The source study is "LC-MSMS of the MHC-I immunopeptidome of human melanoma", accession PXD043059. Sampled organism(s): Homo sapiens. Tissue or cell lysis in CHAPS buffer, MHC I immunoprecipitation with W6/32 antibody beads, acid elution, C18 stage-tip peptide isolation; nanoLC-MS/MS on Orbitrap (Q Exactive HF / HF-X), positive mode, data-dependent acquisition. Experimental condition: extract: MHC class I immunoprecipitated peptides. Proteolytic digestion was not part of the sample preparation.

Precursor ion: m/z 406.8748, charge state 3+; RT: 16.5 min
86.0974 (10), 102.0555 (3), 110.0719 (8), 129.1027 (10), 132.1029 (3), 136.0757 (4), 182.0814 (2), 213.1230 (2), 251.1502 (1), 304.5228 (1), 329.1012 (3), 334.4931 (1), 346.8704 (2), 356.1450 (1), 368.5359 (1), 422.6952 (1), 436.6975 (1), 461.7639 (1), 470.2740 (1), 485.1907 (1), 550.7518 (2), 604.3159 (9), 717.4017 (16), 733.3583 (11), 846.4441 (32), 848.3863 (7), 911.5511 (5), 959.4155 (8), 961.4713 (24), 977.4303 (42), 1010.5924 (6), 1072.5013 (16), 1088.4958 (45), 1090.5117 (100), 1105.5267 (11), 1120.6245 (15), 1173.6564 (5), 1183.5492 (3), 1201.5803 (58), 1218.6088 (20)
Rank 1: KEDEGRRESI - high, 99%
Mods: none
Elemental formula: C48H83N17O20
Calculated monoisotopic mass: 1217.6000 Da
Protein's organism: Homo sapiens
Measured neutral mass: 1217.603 Da
Order not fixed by the main ion series: G5-S9
Fragment matches: y1 at 132.1029, y6 at 717.4017, y7 at 846.4441, y8 at 961.4713, y9 at 1090.5117, y9-H2O at 1072.5013, b3-NH3 at 356.1450, b4-NH3 at 485.1907, parent at 1218.6088, Imm-L/I at 86.0974, Imm-E at 102.0555